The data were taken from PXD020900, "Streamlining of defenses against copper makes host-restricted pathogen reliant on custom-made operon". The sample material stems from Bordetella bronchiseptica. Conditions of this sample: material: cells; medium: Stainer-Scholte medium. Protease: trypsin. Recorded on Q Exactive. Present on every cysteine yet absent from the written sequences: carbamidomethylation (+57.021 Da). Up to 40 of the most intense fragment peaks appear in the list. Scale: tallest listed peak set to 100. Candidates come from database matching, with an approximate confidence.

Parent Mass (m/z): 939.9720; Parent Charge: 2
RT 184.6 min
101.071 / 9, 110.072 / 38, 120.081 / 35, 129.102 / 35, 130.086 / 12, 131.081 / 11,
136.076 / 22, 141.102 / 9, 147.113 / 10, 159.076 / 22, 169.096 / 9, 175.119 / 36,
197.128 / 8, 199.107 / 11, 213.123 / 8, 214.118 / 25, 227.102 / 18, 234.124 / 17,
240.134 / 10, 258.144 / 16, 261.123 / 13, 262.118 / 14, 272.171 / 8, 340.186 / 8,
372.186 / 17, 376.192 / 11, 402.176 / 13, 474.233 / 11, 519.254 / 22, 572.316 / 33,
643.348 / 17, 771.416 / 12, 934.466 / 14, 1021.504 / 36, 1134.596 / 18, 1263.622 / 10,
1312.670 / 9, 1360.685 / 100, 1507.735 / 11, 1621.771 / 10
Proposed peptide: SAVNFPELSYQAPVGGSR - 99%
PTMs: none; Elemental formula: C83H127N23O27; Intensity explained: 79%; Backbone bonds with an ion: 13 of 17; Protein match: 2-oxoglutarate reductase (serA, A0ABR4RI45); Protein positions: 314-331; Protein's organism: Bordetella bronchiseptica; Residues the ladder does not order: S1-A2, P13-V14, G15-S17
Peak identities: imm Q 101.071; imm F 120.081; a2 131.081; imm Y 136.076; internal AP-CO 141.102; b2 159.076; internal AP 169.096; y1 175.119; internal PV 197.128; internal PE-CO 199.107; internal VN 214.118; internal PE 227.102; internal NF-CO 234.124; b3-H2O 240.134; b3 258.144; internal NF 262.118; internal PEL 340.186; b4 372.186; y4 376.192; b5 519.254; y6 572.316; y7 643.348; y8 771.416; y9 934.466; y10 1021.504; y11 1134.596; y12 1263.622; y13 1360.685; y14 1507.735; y15 1621.771